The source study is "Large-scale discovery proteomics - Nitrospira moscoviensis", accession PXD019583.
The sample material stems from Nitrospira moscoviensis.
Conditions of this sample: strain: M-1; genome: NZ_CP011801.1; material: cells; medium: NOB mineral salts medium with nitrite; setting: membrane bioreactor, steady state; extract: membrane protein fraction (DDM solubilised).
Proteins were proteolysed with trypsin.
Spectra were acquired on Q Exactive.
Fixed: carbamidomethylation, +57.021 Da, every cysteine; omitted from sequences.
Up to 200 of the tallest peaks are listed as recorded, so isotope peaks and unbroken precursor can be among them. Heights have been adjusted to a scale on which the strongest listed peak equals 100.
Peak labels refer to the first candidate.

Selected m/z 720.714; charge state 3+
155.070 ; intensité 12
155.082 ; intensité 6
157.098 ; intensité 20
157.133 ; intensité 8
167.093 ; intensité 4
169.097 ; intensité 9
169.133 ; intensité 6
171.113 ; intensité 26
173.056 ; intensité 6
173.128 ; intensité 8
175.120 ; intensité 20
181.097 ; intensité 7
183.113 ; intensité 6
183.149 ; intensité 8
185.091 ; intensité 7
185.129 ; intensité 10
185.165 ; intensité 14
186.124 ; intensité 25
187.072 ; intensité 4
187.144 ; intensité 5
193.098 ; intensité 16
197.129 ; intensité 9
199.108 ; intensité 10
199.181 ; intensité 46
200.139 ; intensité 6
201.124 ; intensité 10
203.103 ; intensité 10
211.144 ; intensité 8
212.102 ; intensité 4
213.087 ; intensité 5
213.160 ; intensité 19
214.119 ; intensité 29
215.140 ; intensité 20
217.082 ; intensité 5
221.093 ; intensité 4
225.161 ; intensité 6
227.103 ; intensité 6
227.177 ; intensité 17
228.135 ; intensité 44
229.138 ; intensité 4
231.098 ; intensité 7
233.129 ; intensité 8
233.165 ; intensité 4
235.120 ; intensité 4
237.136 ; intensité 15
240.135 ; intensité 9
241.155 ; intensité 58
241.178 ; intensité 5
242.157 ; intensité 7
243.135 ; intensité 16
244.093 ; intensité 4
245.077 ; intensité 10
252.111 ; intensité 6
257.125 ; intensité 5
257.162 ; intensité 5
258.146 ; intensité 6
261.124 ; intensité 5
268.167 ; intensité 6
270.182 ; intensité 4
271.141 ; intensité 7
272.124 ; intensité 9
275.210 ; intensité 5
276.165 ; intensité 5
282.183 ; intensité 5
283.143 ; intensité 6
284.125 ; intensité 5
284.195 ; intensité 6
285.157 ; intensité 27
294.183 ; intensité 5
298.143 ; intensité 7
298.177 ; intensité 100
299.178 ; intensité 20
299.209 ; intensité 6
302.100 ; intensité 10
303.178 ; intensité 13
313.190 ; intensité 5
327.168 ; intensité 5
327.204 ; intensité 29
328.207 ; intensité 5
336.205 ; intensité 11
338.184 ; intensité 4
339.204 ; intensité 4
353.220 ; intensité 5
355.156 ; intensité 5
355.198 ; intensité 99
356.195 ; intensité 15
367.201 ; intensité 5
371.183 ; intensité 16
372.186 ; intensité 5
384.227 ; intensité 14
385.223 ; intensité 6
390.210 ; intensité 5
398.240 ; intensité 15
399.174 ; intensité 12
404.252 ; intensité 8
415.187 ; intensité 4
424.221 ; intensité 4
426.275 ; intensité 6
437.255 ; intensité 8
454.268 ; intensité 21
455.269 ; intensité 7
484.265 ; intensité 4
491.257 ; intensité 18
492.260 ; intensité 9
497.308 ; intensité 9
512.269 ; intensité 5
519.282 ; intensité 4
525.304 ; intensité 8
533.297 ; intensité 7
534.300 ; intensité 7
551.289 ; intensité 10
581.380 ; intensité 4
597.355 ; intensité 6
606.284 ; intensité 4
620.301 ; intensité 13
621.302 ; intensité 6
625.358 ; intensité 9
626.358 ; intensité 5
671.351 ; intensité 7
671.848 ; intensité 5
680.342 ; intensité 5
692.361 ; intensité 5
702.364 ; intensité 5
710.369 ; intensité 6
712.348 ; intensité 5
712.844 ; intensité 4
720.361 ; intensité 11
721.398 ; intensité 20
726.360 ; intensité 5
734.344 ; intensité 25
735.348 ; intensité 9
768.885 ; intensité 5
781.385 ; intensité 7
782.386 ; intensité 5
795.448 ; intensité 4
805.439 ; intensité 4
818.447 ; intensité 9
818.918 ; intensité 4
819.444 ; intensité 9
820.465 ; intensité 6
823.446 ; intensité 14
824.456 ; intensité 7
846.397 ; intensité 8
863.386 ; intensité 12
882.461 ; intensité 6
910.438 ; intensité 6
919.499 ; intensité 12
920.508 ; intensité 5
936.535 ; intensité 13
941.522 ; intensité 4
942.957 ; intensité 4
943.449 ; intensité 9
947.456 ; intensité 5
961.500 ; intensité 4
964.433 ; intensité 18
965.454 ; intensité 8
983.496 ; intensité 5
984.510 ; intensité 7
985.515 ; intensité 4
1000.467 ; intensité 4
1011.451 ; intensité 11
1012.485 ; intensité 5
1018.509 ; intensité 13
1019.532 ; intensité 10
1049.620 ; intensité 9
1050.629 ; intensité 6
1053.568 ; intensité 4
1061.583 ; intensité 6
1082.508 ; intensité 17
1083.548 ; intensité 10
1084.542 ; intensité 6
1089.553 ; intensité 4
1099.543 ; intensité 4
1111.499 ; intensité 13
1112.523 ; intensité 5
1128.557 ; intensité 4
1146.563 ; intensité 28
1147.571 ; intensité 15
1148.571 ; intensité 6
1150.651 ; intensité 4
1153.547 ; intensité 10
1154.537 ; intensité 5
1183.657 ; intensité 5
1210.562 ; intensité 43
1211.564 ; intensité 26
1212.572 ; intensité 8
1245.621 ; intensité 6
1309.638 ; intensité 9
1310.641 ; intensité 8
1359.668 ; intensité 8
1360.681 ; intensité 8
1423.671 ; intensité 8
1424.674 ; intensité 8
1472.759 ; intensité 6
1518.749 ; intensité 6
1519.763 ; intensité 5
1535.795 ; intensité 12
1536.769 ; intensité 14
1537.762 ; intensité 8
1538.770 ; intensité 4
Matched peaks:
* 175.120 = y1
* 199.181 = a2
* 227.177 = b2
* 276.165 = y2
* 390.210 = y3
* 491.257 = y4
* 492.260 = y4+i
* 525.304 = b10^2
* 597.355 = a6
* 620.301 = y5
* 621.302 = y5+i
* 625.358 = b6
* 626.358 = b6+i
* 734.344 = y6
* 735.348 = y6+i
* 795.448 = a8
* 805.439 = b8-18
* 823.446 = b8
* 824.456 = b8+i
* 863.386 = y7
* 936.535 = b9
* 964.433 = y8
* 984.510 = b18-18^2
* 1049.620 = b10
* 1050.629 = b10+i
* 1111.499 = y9
* 1518.749 = y13-17
* 1519.763 = y13-17+i
* 1535.795 = y13
Match: LLFGGHPTLLFTENETNTR
Confidence in the match: fairly confident
Elemental formula: C97H150N26O30; Calculated monoisotopic mass: 2159.1011 Da; Matched intensity: 16%; Backbone bonds with an ion: 13 of 18; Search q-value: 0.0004; Protein match: Mannosylglycerate hydrolase MGH1-like glycoside hydrolase domain-containing protein (NITMOv2_0996, A0A0K2G902); Protein positions: 256-274; Protein's organism: Nitrospira moscoviensis; Measured neutral mass: 2159.120 Da; Order not shown by the fragments: F3-H6, P7-T8